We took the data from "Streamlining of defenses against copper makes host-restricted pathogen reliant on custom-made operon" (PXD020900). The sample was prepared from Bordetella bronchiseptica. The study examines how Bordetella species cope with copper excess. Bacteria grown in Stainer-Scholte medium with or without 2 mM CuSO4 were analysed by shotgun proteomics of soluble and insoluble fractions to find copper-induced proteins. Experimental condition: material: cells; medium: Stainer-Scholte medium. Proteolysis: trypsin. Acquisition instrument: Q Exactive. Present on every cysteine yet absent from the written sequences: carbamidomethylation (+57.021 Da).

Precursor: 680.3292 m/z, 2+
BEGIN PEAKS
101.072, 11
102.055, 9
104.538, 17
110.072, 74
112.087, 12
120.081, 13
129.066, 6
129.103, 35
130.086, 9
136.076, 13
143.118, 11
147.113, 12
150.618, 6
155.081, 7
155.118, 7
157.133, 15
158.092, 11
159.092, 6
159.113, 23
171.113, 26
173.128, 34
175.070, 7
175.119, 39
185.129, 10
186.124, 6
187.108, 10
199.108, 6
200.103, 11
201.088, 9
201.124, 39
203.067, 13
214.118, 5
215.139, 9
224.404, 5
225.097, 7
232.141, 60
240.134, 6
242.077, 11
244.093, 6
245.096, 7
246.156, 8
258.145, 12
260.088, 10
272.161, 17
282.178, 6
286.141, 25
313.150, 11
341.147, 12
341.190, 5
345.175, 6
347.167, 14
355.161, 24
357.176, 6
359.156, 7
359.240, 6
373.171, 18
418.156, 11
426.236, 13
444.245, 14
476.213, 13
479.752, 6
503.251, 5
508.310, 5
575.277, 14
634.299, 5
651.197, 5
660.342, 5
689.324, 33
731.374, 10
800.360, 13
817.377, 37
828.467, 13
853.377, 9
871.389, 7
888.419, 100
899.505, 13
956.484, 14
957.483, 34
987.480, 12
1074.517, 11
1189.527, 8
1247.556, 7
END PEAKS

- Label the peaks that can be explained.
  101.072 → immonium Q
102.055 → immonium E
112.087 → immonium R-NH3
143.118 → a(2)
158.092 → y(1)-NH3
171.113 → b(2)
175.119 → y(1)
232.141 → y(2)
242.077 → int GDS-H2O
258.145 → a(3)
260.088 → int GDS
286.141 → b(3)
345.175 → a(4)
347.167 → y(3)
355.161 → b(4)-H2O
359.156 → int GDSV
373.171 → b(4)
476.213 → y(4)
575.277 → y(5)
689.324 → y(6)
800.360 → y(7)-NH3
817.377 → y(7)
871.389 → y(8)-NH3
888.419 → y(8)
987.480 → y(9)
1074.517 → y(10)
1189.527 → y(11)

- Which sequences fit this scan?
  LGDSVAQNVEDGR (prob. 0.99)

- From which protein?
  Filamentous hemagglutinin (fhaB, A0ABR4RJ02), residues 2401 to 2413.